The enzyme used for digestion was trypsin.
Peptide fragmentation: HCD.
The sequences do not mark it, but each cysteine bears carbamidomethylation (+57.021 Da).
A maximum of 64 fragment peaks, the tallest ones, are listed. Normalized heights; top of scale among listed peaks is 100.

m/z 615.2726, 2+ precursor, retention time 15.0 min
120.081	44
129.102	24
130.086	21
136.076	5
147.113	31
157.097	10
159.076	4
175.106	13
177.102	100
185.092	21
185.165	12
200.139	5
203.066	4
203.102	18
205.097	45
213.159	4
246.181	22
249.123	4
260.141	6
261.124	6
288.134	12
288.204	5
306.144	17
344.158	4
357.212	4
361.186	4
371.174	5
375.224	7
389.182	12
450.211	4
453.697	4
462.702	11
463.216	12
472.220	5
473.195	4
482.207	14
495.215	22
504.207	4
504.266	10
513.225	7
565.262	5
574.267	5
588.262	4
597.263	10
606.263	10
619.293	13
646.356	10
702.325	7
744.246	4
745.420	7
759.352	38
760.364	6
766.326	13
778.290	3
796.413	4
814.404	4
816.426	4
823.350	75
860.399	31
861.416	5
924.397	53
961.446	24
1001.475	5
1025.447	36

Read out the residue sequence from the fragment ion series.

The precursor ion (m/z 615.2726, charge 2+) has a neutral mass of 1228.531 Da.

For the y series, read from the C-terminus and start from water plus a proton (19.018):
y1 147.113: +128.095 = K
y2 246.181: +99.068 = V
y3 375.224: +129.043 = E
y4 504.266: +129.042 = E
y5 619.293: +115.027 = D
y6 766.326: +147.033 = M(+15.99)
y7 823.350: +57.024 = G
y8 924.397: +101.047 = T
y9 1025.447: +101.050 = T
Step from the final y ion to the whole peptide (MH+): 204.09 = a gap (could be F + G, in either order)

b ions in order from the N-terminus, measured from a proton (1.007):
b2 205.097: +204.090 = a gap (could be F + G, in either order)
b3 306.144: +101.047 = T

That gives {204.090}TTGM(ox)DEEVK; these steps do not settle the rest.

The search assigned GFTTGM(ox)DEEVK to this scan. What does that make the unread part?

The gap of 204.090 is GF, calculated 204.090.
Peptide mass: 1228.528 Da (calculated).

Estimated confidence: 99%
Fragment ions:
147.113: y1
246.181: y2
375.224: y3
504.266: y4
619.293: y5
766.326: y6
823.350: y7
924.397: y8
462.702: y8^2
1025.447: y9
513.225: y9^2
205.097: b2
306.144: b3
129.102: y1-18
130.086: y1-17
357.212: y3-18
702.325: y6-64
759.352: y7-64
860.399: y8-64
453.697: y8-18^2
961.446: y9-64
288.134: b3-18
389.182: b4-18
177.102: a2
606.263: precursor-18^2
159.076: internal-TG
175.106: internal-TT-28
185.092: internal-TT-18
203.102: internal-TT
249.123: internal-FT
120.081: immonium F